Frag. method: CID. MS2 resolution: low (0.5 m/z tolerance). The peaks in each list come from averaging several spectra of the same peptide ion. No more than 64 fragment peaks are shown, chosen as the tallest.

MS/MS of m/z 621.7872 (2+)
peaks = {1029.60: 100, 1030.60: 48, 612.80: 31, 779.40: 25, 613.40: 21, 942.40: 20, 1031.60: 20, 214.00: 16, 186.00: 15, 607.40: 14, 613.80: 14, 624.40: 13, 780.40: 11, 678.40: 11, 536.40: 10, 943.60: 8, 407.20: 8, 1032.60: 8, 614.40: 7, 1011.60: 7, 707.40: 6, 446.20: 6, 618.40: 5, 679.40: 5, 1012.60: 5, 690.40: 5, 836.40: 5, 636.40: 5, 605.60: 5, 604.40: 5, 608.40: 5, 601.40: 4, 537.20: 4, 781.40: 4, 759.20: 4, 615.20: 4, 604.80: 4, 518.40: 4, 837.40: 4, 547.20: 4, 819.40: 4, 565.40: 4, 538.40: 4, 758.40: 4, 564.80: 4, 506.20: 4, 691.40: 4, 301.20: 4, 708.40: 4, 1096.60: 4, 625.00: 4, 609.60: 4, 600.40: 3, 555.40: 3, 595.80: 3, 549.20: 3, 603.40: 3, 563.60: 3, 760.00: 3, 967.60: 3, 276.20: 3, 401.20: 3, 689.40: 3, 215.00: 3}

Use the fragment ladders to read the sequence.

For precursor m/z 621.7872 and charge 2+: neutral mass 1241.560 Da.

y ladder, starting at 19.018 for water plus a proton, read from the C-terminus:
y2 276.20: +257.18 = a mass that would fit A + W, or E + K/Q, or R + T
y3 407.20: +131.00 = M
y4 536.40: +129.20 = E
y5 607.40: +71.00 = A
y6 678.40: +71.00 = A
y7 779.40: +101.00 = T
y8 942.40: +163.00 = Y
y9 1029.60: +87.20 = S
What remains between the final y ion and the whole peptide (MH+)? 212.97 = a mass that would fit G + R, or N + V

b ladder, read from the N-terminal end, beginning with a proton (1.007):
b2 214.00: +212.99 = a mass that would fit G + R, or N + V
b3 301.20: +87.20 = S
b5 565.40: +264.20 = a mass that would fit T + Y
b6 636.40: +71.00 = A
b7 707.40: +71.00 = A
b8 836.40: +129.00 = E
b9 967.60: +131.20 = M
b10 1096.60: +129.00 = E
Final b -> MH+ less water: 127.96 = K/Q

These singly charged ions give only part of the sequence: [212.99]SYTAAEME(K/Q).

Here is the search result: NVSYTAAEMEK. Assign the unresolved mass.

- NV: calculated 213.111, observed 212.99
Whole peptide: calculated 1241.560 Da, measured 1241.560.

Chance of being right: 99%
What each peak is:
- y2, 276.20
- y3, 407.20
- y4, 536.40
- y5, 607.40
- y6, 678.40
- y7, 779.40
- y8, 942.40
- y9, 1029.60
- b2, 214.00
- b3, 301.20
- b5, 565.40
- b6, 636.40
- b7, 707.40
- b8, 836.40
- b9, 967.60
- b10, 1096.60
- y9-H2O, 1011.60
- b4-H2O, 446.20
- b6-H2O, 618.40
- b7-H2O, 689.40
- b7-NH3, 690.40
- b8-NH3, 819.40
- a2, 186.00
- p-H2O²⁺, 612.80
- b7 M+1, 708.40
- y7 M+1, 780.40
- y8 M+1, 943.60
- y9 M+1, 1030.60